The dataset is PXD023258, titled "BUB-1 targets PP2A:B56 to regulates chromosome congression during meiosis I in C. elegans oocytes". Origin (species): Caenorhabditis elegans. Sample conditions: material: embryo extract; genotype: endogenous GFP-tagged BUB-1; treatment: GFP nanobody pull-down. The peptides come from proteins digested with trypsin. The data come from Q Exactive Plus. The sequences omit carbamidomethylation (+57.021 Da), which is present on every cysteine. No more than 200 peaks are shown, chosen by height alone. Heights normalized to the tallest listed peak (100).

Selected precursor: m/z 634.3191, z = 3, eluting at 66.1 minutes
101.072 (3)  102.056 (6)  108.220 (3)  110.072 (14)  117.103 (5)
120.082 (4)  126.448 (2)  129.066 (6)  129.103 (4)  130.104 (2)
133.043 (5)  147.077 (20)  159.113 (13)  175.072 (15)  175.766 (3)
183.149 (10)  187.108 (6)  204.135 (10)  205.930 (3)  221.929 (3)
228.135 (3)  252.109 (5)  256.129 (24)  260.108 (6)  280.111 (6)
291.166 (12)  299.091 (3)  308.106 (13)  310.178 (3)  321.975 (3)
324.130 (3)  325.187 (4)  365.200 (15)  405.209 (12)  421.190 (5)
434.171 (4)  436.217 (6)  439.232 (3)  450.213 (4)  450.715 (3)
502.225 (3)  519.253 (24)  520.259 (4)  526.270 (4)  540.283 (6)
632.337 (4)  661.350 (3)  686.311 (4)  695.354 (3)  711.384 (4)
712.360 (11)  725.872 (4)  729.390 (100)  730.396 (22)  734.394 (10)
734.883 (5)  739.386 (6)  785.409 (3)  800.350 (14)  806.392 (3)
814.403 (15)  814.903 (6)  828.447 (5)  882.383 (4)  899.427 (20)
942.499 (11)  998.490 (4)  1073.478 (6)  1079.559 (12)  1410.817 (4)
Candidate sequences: {"SSVCFLQHNVPINNSGK": "99%"}
Modified residues: only the fixed ones
Chemical formula: C81H129N25O26S
Calculated monoisotopic mass: 1899.9261 Da
Precursor mass error: +4.9 ppm
Backbone bonds with an ion: 12 of 16
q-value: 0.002
From protein: Mitotic checkpoint serine/threonine-protein kinase bub-1 (bub-1, Q21776)
Taxon: Caenorhabditis elegans
Measured neutral mass: 1899.935 Da
Identified fragments: y2 at 204.135 | y3 at 291.166 | y4 at 405.209 | y5 at 519.253 | y6 at 632.337 | y7 at 729.390 | y7(2+) at 365.200 | y9 at 942.499 | y10 at 1079.559 | y10(2+) at 540.283 | y13(2+) at 734.394 | y14(2+) at 814.403 | b2 at 175.072 | b4 at 434.171 | b9 at 1073.478 | y1-18 at 129.103 | y2-17 at 187.108 | y5-17 at 502.225 | y7-18 at 711.384 | y7-17 at 712.360 | y13-17(2+) at 725.872 | b3-18 at 256.129 | a2 at 147.077 | internal-IN at 228.135 | internal-HN at 252.109 | internal-VC at 260.108 | internal-CF-28 at 280.111 | internal-CF at 308.106 | internal-PIN at 325.187 | internal-CFL at 421.190 | internal-PINN at 439.232 | internal-VCFL at 520.259 | immonium Q at 101.072 | immonium H at 110.072 | immonium F at 120.082 | immonium C(cam) at 133.043 | y7 iso1 at 730.396 | y14(2+) iso1 at 814.903